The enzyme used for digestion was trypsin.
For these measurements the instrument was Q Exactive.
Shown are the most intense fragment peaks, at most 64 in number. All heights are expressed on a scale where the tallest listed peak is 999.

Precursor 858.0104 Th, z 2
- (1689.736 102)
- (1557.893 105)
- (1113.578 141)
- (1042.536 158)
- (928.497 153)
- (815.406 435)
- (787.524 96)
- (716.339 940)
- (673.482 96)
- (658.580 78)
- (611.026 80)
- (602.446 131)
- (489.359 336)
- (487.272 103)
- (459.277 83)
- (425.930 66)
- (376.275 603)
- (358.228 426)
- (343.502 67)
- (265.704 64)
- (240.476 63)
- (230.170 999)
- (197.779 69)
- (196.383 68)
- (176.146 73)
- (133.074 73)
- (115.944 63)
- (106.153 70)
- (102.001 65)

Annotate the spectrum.
376.28 -> y(1); 489.36 -> y(2); 602.45 -> y(3); 673.48 -> y(4); 787.52 -> y(5); 358.23 -> b(1); 487.27 -> b(2); 716.34 -> b(4); 815.41 -> b(5); 928.50 -> b(6); 1042.54 -> b(7); 1113.58 -> b(8); 459.28 -> a(2); 230.17 -> intact tag

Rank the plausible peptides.
(tmt)-QENDVINAILK(tmt)
Probability correct: 99%
Alternatives: nothing close